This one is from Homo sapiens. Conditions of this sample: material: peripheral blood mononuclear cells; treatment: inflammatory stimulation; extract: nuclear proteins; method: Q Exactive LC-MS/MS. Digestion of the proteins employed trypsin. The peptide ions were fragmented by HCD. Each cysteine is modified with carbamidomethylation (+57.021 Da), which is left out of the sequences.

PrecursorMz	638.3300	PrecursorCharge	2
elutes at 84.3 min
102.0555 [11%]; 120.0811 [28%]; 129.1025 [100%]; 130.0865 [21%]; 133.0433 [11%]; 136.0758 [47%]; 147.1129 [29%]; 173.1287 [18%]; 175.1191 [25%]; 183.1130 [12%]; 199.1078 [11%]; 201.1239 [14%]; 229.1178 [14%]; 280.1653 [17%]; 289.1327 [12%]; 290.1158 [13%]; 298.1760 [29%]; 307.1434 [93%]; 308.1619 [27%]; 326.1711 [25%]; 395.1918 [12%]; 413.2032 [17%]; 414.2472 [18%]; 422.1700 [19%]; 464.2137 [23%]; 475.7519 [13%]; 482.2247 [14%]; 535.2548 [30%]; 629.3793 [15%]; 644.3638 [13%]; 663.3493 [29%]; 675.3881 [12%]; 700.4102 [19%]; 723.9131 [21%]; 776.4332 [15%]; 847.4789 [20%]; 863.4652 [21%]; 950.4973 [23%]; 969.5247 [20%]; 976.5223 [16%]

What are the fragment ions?
y1 +K = 147.1129 | y2 +C = 307.1434 | y3 +D = 422.1700 | y4 +L = 535.2548 | y5 +K = 663.3493 | y6 +L = 776.4332 | y7 +S = 863.4652 | y8 +S = 950.4973 | y8++ = 475.7519 | b3 +[-17.0265]-QTL = 326.1711 | b4 +S = 413.2032 | b9 = 969.5247 | y1-H2O = 129.1025 | y1-NH3 = 130.0865 | y2-H2O = 289.1327 | y2-NH3 = 290.1158 | b3-H2O = 308.1619 | b4-H2O = 395.1918 | b5-H2O = 482.2247 | a3 = 298.1760 | int LS-CO = 173.1287 | int LS-H2O = 183.1130 | int LS = 201.1239 | int LD = 229.1178 | imm C(cam) = 133.0433

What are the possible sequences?
[-17.0265]-QTLSSLKLDCK
Confidence: very likely